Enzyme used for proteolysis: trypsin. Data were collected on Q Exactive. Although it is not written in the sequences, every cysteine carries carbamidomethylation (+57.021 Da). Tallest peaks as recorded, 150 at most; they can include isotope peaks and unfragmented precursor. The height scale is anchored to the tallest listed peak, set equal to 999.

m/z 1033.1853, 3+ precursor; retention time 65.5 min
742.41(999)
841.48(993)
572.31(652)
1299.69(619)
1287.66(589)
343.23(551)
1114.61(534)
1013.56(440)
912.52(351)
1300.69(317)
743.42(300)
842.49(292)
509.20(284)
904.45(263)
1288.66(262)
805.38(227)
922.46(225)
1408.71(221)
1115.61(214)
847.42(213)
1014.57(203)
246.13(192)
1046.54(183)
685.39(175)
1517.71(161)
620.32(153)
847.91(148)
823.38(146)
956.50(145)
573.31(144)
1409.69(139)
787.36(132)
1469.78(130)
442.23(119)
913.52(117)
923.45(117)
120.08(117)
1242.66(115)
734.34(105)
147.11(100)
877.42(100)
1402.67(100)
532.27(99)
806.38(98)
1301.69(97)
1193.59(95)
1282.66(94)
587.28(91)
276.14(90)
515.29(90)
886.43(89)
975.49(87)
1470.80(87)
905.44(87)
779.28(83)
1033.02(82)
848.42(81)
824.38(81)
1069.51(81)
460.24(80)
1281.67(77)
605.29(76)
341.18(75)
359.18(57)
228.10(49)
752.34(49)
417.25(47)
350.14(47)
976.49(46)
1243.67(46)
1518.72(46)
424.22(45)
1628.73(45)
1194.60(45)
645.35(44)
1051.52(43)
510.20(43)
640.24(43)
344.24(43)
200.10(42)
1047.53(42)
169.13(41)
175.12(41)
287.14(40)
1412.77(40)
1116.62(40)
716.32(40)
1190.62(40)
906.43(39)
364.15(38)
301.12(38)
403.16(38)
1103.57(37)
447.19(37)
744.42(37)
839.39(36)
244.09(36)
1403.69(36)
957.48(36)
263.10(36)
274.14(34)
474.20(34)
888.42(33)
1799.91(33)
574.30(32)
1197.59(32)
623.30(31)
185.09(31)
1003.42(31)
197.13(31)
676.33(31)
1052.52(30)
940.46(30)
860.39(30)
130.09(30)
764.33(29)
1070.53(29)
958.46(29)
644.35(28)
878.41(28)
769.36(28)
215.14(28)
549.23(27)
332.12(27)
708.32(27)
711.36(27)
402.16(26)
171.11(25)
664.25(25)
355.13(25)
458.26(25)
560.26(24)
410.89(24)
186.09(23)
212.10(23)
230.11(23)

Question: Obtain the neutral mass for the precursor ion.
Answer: 3096.534 Da, found by subtracting 1.00728 from the m/z and multiplying the difference by 3.

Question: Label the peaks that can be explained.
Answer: 147.11 = y(1), 343.23 = y(3), 458.26 = y(4), 515.29 = y(5), 572.31 = y(6), 685.39 = y(7), 742.41 = y(8), 841.48 = y(9), 912.52 = y(10), 1013.56 = y(11), 1114.61 = y(12), 1242.66 = y(13), 1299.69 = y(14), 1412.77 = y(15), 1469.78 = y(16), 1799.91 = y(19), 460.24 = b(5), 623.30 = b(6), 752.34 = b(7), 823.38 = b(8), 922.46 = b(9), 1069.51 = b(10), 1197.59 = b(11), 1628.73 = b(15), 130.09 = y(1)-NH3, 1281.67 = y(14)-H2O, 1282.66 = y(14)-NH3, 228.10 = b(3)-H2O, 341.18 = b(4)-H2O, 442.23 = b(5)-H2O, 605.29 = b(6)-H2O, 734.34 = b(7)-H2O, 805.38 = b(8)-H2O, 904.45 = b(9)-H2O, 1051.52 = b(10)-H2O, 169.13 = internal-PV-CO, 171.11 = internal-AV, 186.09 = internal-GQ, 197.13 = internal-PV, 212.10 = internal-QT-H2O, 215.14 = internal-TL, 230.11 = internal-QT, 244.09 = internal-NE, 274.14 = internal-TTA, 276.14 = internal-FQ, 287.14 = internal-GQT, 301.12 = internal-NEG, 364.15 = internal-YEA, 120.08 = immonium F, 344.24 = y(3) isotope, 573.31 = y(6) isotope, 743.42 = y(8) isotope, 744.42 = y(8) 2nd isotope, 806.38 = b(8)-H2O isotope, 824.38 = b(8) isotope, 842.49 = y(9) isotope, 913.52 = y(10) isotope, 1014.57 = y(11) isotope, 1052.52 = b(10)-H2O isotope, 1115.61 = y(12) isotope, 1116.62 = y(12) 2nd isotope, 1243.67 = y(13) isotope, 1300.69 = y(14) isotope, 1301.69 = y(14) 2nd isotope

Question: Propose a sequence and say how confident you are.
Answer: SGTLTYEAVFQTSNEGLGQTTAVGIGGDPVK - 99%
Likely also present: FDSAQDDPSFDPVLDLER, 2+, precursor 1033.48. Ions: 175.12 = y(1), 263.10 = b(2), 350.14 = b(3), 417.25 = y(3), 532.27 = y(4), 549.23 = b(5), 645.35 = y(5), 779.28 = b(7), 956.50 = y(8), 1103.57 = y(9), 1287.66 = y(11), 1517.71 = y(13)